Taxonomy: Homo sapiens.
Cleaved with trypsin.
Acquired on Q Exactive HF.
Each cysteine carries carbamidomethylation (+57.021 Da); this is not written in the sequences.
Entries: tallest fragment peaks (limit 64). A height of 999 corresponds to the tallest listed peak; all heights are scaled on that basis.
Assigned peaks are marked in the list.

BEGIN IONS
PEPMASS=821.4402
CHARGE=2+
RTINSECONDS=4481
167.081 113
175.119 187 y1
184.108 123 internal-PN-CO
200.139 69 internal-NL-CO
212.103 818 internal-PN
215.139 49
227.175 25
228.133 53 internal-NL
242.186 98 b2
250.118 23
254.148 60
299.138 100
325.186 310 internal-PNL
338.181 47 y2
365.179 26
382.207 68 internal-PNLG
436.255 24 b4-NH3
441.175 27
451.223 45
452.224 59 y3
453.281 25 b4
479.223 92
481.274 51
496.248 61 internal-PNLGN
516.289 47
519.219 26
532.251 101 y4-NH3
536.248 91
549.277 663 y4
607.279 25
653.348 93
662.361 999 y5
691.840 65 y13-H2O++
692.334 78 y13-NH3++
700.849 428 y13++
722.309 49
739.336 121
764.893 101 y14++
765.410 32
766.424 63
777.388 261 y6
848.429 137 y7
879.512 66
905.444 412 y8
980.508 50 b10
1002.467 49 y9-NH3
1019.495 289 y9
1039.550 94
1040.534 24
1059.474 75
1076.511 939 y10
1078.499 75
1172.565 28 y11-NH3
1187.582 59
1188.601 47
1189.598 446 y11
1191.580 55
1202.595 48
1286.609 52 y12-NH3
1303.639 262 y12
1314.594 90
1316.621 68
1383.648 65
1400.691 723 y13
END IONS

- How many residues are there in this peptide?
  It has 15 residues.

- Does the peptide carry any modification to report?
  No, nothing to report.

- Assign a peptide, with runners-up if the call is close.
  LKPNLGNGADLPNYR (firm, 99%)

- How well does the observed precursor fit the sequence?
  m/z calculated: 821.4390. Resulting error: +1.5 ppm.

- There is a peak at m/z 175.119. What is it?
  You are looking at y1 at m/z 175.119, which corresponds to the last residue (R), charge 1+.

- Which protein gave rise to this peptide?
  Nuclear migration protein nudC (NUDC, Q9Y266), residues 159 to 173.